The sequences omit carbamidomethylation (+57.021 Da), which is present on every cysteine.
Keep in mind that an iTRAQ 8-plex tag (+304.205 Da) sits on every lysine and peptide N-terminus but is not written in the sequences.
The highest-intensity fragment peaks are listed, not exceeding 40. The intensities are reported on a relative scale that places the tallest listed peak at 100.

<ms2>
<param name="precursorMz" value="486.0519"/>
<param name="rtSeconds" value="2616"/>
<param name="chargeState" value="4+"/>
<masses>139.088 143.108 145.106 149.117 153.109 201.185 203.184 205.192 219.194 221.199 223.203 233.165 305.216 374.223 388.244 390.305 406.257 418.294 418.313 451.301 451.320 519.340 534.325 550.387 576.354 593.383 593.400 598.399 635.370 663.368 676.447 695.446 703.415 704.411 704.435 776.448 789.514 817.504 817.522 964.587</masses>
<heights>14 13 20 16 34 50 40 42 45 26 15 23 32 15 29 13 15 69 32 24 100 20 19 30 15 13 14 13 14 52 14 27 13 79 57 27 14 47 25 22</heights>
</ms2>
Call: LTGQLFLGGSIVK
Certainty: secure
Mass error: -7.0 ppm | Backbone bonds with an ion: 7 of 12 | Order not fixed by the main ion series: G3-Q4, L7-I11
Assigned peaks: {"451.32": "y1", "418.29": "b1", "704.44": "b4", "817.50": "b5", "550.39": "y2", "964.59": "b6", "519.34": "b2", "789.51": "y5-H2O", "390.31": "a1", "703.42": "y11-NH3^2"}

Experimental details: The sample was taken from Felis catus. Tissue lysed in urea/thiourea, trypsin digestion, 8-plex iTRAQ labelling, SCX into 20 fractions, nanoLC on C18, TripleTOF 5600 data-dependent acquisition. Sample details: time: 7 days post-infection. enzyme=trypsin. Measured on TripleTOF 5600.